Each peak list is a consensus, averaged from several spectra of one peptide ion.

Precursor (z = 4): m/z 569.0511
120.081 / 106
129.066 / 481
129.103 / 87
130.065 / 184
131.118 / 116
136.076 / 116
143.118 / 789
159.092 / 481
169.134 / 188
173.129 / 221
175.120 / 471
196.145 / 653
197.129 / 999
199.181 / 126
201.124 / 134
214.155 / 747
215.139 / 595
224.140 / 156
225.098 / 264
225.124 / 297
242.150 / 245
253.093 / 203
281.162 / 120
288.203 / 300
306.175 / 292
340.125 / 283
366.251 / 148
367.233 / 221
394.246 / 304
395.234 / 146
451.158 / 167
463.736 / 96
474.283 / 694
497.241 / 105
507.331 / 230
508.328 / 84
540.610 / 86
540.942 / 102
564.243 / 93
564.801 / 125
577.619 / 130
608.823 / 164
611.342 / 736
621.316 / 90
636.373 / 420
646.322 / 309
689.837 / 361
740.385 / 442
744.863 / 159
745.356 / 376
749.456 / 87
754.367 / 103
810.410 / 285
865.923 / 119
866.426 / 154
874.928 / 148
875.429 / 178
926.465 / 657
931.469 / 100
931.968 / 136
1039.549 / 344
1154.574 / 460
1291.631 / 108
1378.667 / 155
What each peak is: 159.092 = immonium W | 175.120 = y1 | 214.155 = a2 | 224.140 = b2-H2O | 225.098 = SH internal | 225.124 = b2-NH3 | 242.150 = b2 | 253.093 = HD internal | 281.162 = b3-H2O | 288.203 = y2 | 306.175 = y4^2 | 340.125 = SHD internal | 394.246 = b4-H2O | 395.234 = b4-NH3 | 463.736 = y6^2 | 474.283 = y3 | 507.331 = b5-H2O | 508.328 = b5-H2O 13C | 540.610 = y12^3 | 540.942 = y12^3 13C | 608.823 = b11-H2O^2 | 611.342 = y4 | 621.316 = y14^3 | 636.373 = b6-H2O | 646.322 = y9^2 | 689.837 = y10^2 | 740.385 = y5 | 744.863 = y11-H2O^2 | 745.356 = y11-NH3^2 | 749.456 = b7-H2O | 810.410 = y12^2 | 865.923 = y13-H2O^2 | 866.426 = y13-H2O^2 13C | 874.928 = y13^2 | 875.429 = y13^2 13C | 926.465 = y6 | 931.469 = y14^2 | 931.968 = y14^2 13C | 1039.549 = y7 | 1154.574 = y8 | 1291.631 = y9 | 1378.667 = y10
Proposed sequence: QIGLLELQSHDIWEHWLR
Conf.: 99%
Alternative assignments: none
Bond coverage: 14 of 17

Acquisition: Derived from Escherichia coli. The spectra were recorded with HCD fragmentation.